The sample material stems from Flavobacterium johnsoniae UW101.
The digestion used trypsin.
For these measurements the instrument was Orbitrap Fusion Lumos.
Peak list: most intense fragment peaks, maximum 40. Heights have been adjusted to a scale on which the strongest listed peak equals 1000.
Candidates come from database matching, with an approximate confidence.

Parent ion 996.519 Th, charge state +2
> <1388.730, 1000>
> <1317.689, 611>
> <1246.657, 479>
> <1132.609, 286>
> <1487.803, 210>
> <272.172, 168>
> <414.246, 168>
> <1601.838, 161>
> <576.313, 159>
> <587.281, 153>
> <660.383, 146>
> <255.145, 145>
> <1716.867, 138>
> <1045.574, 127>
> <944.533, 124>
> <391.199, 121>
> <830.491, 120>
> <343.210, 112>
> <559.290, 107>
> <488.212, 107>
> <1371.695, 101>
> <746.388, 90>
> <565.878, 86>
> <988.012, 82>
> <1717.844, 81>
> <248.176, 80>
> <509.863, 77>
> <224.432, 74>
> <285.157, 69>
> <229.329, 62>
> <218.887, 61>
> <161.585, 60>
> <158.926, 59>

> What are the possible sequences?
KFDNVAANSTNGLFVAAPR, 99%

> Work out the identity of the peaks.
272.172 is y_2, 343.210 is y_3, 414.246 is y_4, 660.383 is y_6, 830.491 is y_8, 944.533 is y_9, 1045.574 is y_10, 1132.609 is y_11, 1246.657 is y_12, 1317.689 is y_13, 1388.730 is y_14, 1487.803 is y_15, 1601.838 is y_16, 1716.867 is y_17, 391.199 is b_3, 746.388 is b_7, 255.145 is y_2-NH3, 1371.695 is y_14-NH3, 488.212 is b_4-NH3, 587.281 is b_5-NH3, 248.176 is a_2, 988.012 is precursor-NH3²⁺, 285.157 is internal NVA

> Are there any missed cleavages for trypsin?
The number of missed sites is 1: after K1.

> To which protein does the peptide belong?
Chitinase ChiA (chiA, A5FB63), residues 314 to 332.

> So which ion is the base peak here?
You are looking at y_14 at m/z 1388.730, which corresponds to the last 14 residues (AANSTNGLFVAAPR), charge 1+.